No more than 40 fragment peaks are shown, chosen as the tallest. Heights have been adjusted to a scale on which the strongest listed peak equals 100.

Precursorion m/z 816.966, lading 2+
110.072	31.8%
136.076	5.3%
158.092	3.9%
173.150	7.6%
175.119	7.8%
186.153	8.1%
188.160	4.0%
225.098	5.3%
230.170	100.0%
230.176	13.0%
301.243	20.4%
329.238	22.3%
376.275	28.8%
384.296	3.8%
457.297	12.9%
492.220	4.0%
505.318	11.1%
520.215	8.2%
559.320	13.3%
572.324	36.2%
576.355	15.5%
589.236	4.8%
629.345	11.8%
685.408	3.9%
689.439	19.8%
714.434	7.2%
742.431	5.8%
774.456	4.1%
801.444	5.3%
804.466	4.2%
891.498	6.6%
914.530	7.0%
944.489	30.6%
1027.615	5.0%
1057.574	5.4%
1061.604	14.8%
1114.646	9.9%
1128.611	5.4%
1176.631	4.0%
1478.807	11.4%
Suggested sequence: [TMT6plex]-VQDGLSDIAEK[TMT6plex] - 99%
PTMs: a TMT 6/10/11-plex tag on the N-terminus and a TMT 6/10/11-plex tag on K11
Elemental formula: C65[13C]8H123N15[15N]2O24
Explained intensity: 68%
Backbone bonds with an ion: 10 of 10
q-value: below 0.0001
Species: Homo sapiens
Observed mass: 1631.917 Da
Residues whose order the peaks leave open: none
Fragment annotation: 230.17 cleaved tag, 301.24 a(1), 329.24 b(1), 376.28 y(1), 457.30 b(2), 505.32 y(2), 572.32 b(3), 576.36 y(3), 629.35 b(4), 689.44 y(4), 714.43 a(5), 742.43 b(5), 804.47 y(5), 891.50 y(6), 944.49 b(7), 1057.57 b(8), 1061.60 y(8), 1128.61 b(9), 1176.63 y(9)

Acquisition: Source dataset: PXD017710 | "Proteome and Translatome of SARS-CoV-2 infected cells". In terms of species, the sample is from Homo sapiens. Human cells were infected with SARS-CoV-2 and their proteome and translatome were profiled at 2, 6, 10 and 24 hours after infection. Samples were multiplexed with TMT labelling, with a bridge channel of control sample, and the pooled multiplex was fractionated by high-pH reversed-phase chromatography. Sample details: run type: fraction series; material: cells; fraction: 2. Digestion: trypsin. Acquisition: HCD on Q Exactive HF.